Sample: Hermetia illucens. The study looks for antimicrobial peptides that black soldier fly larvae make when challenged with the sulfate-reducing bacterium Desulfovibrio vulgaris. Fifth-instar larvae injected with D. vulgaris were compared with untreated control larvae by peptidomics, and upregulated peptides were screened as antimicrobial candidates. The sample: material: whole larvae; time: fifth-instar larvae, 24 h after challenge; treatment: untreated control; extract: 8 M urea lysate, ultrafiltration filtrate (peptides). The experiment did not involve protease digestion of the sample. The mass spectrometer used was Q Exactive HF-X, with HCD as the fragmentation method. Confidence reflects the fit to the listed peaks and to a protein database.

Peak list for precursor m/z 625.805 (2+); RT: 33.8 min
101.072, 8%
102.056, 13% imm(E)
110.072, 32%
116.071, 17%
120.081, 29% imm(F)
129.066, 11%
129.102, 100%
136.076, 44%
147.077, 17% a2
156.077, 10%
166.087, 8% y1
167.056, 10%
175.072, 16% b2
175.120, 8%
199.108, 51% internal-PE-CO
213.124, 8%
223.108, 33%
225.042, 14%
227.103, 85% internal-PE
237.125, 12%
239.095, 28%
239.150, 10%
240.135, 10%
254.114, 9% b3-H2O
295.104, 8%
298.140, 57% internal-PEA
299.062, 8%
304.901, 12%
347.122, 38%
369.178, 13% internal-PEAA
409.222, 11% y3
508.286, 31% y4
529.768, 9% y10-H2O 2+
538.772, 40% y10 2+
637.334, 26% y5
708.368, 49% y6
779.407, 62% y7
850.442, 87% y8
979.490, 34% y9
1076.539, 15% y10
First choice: SSPEAAAEVRSF
Confidence: secure, 99%
Other possibilities: none found
PTMs: none; Molecular formula: C53H83N15O20; Species: Hermetia illucens